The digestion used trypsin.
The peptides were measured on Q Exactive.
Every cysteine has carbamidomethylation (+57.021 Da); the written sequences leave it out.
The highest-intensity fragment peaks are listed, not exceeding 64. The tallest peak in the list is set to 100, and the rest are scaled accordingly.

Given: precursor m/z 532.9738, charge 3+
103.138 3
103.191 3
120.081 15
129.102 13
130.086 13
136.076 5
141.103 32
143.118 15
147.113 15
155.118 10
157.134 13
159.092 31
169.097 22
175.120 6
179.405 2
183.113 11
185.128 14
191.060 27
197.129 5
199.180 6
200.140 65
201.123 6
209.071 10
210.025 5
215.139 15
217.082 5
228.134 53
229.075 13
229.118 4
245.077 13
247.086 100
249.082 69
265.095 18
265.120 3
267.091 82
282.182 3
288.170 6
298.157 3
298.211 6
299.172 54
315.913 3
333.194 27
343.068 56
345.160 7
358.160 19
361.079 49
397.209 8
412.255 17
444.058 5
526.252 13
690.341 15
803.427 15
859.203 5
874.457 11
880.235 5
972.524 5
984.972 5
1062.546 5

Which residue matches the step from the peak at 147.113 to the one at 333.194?
Peak-to-peak difference 186.081; matches tryptophan (W), residue mass 186.079.

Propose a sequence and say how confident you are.
NIALITPALDEIWK
Conf.: 99%

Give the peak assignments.
129.102  y1-H2O
130.086  y1-NH3
147.113  y1
159.092  Imm-W
200.140  a2
228.134  b2
282.182  internal PAL
298.211  internal IAL
299.172  b3
333.194  y2
358.160  internal LDE
397.209  internal PALD
412.255  b4
526.252  internal PALDE
690.341  y5
803.427  y6
874.457  y7

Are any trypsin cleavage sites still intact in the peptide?
Zero missed sites.

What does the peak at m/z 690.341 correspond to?
The identity of the m/z 690.341 peak is y5: the last 5 residues (DEIWK), charge 1+.

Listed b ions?
b2, b3 and b4.

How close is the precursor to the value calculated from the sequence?
Calc. m/z 532.9714, error +4.6 ppm.